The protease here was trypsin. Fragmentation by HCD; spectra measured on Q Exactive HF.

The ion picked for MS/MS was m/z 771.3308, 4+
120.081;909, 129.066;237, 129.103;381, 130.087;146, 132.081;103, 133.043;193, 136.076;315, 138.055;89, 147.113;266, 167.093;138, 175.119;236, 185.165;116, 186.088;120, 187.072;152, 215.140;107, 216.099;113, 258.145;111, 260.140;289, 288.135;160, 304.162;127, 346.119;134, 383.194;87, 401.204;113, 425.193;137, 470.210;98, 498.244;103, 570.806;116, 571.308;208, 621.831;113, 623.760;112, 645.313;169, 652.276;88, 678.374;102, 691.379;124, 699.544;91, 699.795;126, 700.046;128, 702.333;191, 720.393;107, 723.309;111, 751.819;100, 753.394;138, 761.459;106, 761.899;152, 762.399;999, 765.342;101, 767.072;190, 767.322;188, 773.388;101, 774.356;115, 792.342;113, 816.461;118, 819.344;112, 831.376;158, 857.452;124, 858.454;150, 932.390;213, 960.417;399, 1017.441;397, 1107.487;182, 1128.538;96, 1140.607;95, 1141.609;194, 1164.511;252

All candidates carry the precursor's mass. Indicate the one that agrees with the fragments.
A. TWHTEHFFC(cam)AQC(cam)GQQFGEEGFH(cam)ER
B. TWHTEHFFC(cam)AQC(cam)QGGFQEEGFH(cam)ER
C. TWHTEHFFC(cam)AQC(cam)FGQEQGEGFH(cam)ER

A - TWHTEHFFC(cam)AQC(cam)GQQFGEEGFH(cam)ER. Totals of matched b and y ions: 17 for A, 15 for B and 14 for C.

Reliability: highly likely, 90%
Fragment matches: [(120.081, "immonium F"), (960.417, "y7+"), (1017.441, "y8+"), (260.140, "a2+"), (1164.511, "y9+"), (175.119, "y1+"), (932.390, "y22+++"), (133.043, "immonium C(cam)"), (702.333, "y5+"), (767.072, "precursor-NH3++++"), (767.322, "precursor-NH3++++ M+1"), (645.313, "y4+"), (288.135, "b2+"), (831.376, "y6+"), (425.193, "b3+"), (346.119, "internal QC(cam)G"), (700.046, "y22++++ M+2"), (304.162, "y2+"), (699.795, "y22++++ M+1"), (792.342, "b6+"), (819.344, "y13++"), (623.760, "b9++"), (723.309, "b11++"), (498.244, "y3+"), (470.210, "b7++"), (699.544, "y22++++")]